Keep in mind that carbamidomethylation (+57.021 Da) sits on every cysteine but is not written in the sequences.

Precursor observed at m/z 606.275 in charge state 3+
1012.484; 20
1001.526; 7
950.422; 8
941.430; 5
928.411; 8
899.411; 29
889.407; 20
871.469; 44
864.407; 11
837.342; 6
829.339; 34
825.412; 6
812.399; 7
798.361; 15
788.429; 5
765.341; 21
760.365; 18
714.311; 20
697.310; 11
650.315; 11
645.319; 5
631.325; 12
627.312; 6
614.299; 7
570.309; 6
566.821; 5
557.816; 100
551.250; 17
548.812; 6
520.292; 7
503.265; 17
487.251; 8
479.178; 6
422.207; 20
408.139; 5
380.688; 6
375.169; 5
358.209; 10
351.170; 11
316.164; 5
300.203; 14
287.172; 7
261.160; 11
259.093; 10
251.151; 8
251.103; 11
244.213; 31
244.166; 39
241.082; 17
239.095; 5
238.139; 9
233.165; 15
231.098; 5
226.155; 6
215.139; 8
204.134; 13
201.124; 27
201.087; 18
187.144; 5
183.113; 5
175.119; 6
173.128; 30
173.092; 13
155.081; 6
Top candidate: KM[Oxidation]NIQEEVDYEAM[Oxidation]GK
Confidence: 99%
Modifications: oxidation on M2 and oxidation on M13
Chemical formula: C75H121N19O29S2
Backbone bonds with an ion: 10 of 14
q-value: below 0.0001
Protein match: 26S protease regulatory subunit, putative (EHI_194570, C4LZW8)
Residues: 321-335
Neutral mass: 1815.803 Da
Residues whose order the peaks leave open: K1-I4, G14-K15
Fragment annotation: y2 204.13; y3-CH4SO 287.17; b5++ 316.16; y3 351.17; y4-CH4SO 358.21; int. M[Oxidation]NI 375.17; b6++ 380.69; int. DYE 408.14; y4 422.21; int. DYEA 479.18; y5-CH4SO 487.25; b4 503.27; y5 551.25; b5-NH3 614.30; b5 631.33; y6-CH4SO 650.32; y6 714.31; b6 760.37; y7-CH4SO 765.34; b7-CH4SO 825.41; y7 829.34; y8-CH4SO 864.41; b7 889.41; y8 928.41

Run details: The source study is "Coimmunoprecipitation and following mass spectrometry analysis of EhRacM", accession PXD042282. The biological material was derived from Entamoeba histolytica HM-1:IMSS. The sample: strain: HM-1:IMSS; material: trophozoites; genotype: HA-EhRacM overexpression; treatment: DSP crosslinking; medium: BIS medium; extract: anti-HA co-immunoprecipitation eluate. The protein sample was treated with trypsin for digestion. The instrument in this experiment was Orbitrap Fusion Lumos.